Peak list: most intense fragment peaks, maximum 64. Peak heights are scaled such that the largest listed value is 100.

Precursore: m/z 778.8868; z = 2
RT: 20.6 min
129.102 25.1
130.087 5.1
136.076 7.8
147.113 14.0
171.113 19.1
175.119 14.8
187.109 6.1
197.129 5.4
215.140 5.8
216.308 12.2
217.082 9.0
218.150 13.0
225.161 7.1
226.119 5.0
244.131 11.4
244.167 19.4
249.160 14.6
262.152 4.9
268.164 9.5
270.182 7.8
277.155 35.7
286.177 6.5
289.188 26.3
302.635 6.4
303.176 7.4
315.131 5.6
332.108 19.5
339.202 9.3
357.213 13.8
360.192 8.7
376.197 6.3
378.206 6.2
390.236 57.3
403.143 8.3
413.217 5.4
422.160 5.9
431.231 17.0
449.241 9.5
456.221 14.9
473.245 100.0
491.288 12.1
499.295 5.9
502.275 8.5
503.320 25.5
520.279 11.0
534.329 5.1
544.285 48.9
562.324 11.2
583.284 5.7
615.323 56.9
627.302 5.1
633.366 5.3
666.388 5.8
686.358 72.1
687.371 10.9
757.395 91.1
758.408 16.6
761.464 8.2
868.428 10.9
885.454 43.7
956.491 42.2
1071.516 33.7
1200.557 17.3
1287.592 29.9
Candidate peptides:
* IGVSEDAQAAAAPGGSR: 99%
Bonds covered: 14 of 16
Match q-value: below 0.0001
Source protein: Mitochondrial import receptor subunit tom34 (EmuJ_000887500, A0A068Y8X6)
Species: Echinococcus multilocularis
Stretches of unproven order: I1-G2
What each peak is:
129.102 25.1 ?
130.087 5.1 ?
136.076 7.8 ?
147.113 14.0 ?
171.113 19.1 b2
175.119 14.8 y1
187.109 6.1 int. VS
197.129 5.4 ?
215.140 5.8 ?
216.308 12.2 ?
217.082 9.0 int. SE
218.150 13.0 ?
225.161 7.1 ?
226.119 5.0 int. APG
244.131 11.4 int. GVS
244.167 19.4 ?
249.160 14.6 ?
262.152 4.9 y2
268.164 9.5 ?
270.182 7.8 b3
277.155 35.7 ?
286.177 6.5 ?
289.188 26.3 ?
302.635 6.4 ?
303.176 7.4 ?
315.131 5.6 int. DAQ
332.108 19.5 int. SED
339.202 9.3 b4-H2O
357.213 13.8 b4
360.192 8.7 ?
376.197 6.3 y4
378.206 6.2 ?
390.236 57.3 ?
403.143 8.3 ?
413.217 5.4 ?
422.160 5.9 ?
431.231 17.0 ?
449.241 9.5 ?
456.221 14.9 y5-NH3
473.245 100.0 y5
491.288 12.1 ?
499.295 5.9 ?
502.275 8.5 ?
503.320 25.5 ?
520.279 11.0 ?
534.329 5.1 ?
544.285 48.9 y6
562.324 11.2 ?
583.284 5.7 ?
615.323 56.9 y7
627.302 5.1 ?
633.366 5.3 ?
666.388 5.8 ?
686.358 72.1 y8
687.371 10.9 ?
757.395 91.1 y9
758.408 16.6 ?
761.464 8.2 ?
868.428 10.9 y10-NH3
885.454 43.7 y10
956.491 42.2 y11
1071.516 33.7 y12
1200.557 17.3 y13
1287.592 29.9 y14

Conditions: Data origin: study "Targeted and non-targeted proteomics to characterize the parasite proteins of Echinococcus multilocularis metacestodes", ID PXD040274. The sample is from Echinococcus multilocularis. Sample details: material: metacestode vesicle tissue; method: nanoLC C18, Q Exactive, data-dependent label-free. Proteins were proteolysed with trypsin. The fragments were produced by HCD.